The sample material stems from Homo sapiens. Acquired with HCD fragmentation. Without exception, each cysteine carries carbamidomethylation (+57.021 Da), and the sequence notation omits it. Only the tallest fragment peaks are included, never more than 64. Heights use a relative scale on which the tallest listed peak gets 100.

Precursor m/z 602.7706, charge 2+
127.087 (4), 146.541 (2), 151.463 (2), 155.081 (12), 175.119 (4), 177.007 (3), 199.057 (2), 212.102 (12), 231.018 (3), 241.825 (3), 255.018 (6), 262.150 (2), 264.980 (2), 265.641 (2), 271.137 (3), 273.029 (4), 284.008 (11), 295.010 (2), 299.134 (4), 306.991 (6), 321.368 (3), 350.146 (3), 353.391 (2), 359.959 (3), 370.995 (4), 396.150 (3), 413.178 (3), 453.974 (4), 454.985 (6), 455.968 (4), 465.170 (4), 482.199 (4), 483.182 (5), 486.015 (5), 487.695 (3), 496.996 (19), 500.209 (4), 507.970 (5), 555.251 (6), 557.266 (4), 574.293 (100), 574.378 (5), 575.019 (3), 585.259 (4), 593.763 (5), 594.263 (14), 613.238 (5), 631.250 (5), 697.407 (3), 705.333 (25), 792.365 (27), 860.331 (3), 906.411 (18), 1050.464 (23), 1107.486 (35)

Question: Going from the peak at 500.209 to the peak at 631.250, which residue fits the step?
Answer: The two peaks differ by 131.041; this matches methionine (M), residue mass 131.040.

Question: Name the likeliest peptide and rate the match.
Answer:
  PGGSNSMPSQSR (firm)

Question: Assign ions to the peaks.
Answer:
mz,ion
175.119,y1
262.150,y2
574.293,y5
705.333,y6
792.365,y7
906.411,y8
1050.464,y10
1107.486,y11
155.081,b2
212.102,b3
299.134,b4
413.178,b5
500.209,b6
631.250,b7
557.266,y5-NH3
396.150,b5-NH3
482.199,b6-H2O
483.182,b6-NH3
613.238,b7-H2O
127.087,a2
271.137,a4
593.763,precursor-H2O^2+
594.263,precursor-NH3^2+

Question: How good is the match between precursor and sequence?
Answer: Theoretical m/z = 602.7724, thus error = -3.0 ppm.

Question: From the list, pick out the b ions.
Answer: b2, b3, b4, b5, b6 and b7.